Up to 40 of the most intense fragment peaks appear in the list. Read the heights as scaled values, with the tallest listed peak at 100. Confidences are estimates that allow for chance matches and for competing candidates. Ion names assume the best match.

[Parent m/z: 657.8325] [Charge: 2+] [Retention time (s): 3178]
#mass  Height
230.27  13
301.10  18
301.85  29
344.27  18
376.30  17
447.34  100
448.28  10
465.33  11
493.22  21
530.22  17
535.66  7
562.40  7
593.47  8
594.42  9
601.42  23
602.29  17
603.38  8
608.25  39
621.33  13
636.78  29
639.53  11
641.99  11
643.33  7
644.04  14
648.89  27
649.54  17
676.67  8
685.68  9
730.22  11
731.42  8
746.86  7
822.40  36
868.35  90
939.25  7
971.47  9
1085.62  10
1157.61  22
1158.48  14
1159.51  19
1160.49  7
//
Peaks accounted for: y1 (376.30); y2 (447.34); y3 (562.40); y5 (822.40); y6 (971.47); b1 (344.27); b2 (493.22); b5 (868.35); b6 (939.25); a2 (465.33); prec-H2O^2+ (648.89); y2 isotope (448.28)
Best candidate: (tmt)-NC(mmts)PYDAK(tmt)
Confidence: high
Elemental formula: C51[13C]8H93N11[15N]2O16S2 | Monoisotopic mass: 1313.6514 Da | Error: -0.7 ppm | Organism: Homo sapiens | Order not fixed by the main ion series: P3-Y4

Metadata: The sample derives from Homo sapiens. Enzyme: trypsin. For these measurements the instrument was Orbitrap Fusion Lumos and fragmentation was done by CID. Fragment m/z values are accurate only to about 0.5.